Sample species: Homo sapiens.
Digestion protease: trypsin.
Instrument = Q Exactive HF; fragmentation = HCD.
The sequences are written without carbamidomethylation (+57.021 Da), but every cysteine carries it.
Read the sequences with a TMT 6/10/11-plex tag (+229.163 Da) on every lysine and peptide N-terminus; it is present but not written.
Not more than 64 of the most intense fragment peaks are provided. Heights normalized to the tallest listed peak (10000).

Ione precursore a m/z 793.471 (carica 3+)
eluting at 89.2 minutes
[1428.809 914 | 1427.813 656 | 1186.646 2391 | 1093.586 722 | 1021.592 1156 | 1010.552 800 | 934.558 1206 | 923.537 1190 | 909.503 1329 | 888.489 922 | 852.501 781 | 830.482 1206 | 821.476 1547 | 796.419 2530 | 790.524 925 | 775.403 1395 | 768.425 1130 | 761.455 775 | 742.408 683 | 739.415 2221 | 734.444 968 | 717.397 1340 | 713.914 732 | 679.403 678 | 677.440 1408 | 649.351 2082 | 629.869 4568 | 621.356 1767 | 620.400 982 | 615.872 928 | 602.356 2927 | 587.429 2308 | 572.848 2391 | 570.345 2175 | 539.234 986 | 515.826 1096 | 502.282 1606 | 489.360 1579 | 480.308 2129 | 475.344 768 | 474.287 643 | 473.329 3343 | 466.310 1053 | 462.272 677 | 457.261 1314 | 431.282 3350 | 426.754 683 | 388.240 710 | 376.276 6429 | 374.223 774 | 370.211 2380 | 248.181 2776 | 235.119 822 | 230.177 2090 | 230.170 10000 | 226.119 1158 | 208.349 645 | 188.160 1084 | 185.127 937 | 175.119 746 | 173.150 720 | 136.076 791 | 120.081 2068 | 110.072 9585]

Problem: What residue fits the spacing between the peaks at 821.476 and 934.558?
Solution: Delta = 113.082; match: leucine or isoleucine (L/I) (residue mass 113.084).

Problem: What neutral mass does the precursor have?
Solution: 2377.391 Da. Working: subtract the proton mass 1.00728 from the m/z, then multiply by 3.

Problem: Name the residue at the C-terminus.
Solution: Lysine (K)

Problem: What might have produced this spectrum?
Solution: KPFQANNVSLSNMIK, 99%

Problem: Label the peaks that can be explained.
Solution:
mz,ion
230.170,whole tag
376.276,y1
629.869,b7++
572.848,b6++
587.429,b1
480.308,b4++
120.081,immonium F
621.356,b7-NH3++
489.360,y2
821.476,y5
934.558,y6
1021.592,y7
515.826,b5++
620.400,y3
734.444,y4
1428.809,b9-NH3 isotope
713.914,b9-H2O++
679.403,b8++
1427.813,b9-NH3

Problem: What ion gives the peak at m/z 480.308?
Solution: m/z 480.308 is labelled b4++, which refers to the first 4 residues (KPFQ), charge 2+.

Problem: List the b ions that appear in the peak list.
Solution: b1, b4, b5, b6, b7 and b8.

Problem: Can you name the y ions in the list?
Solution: y1, y2, y3, y4, y5, y6 and y7.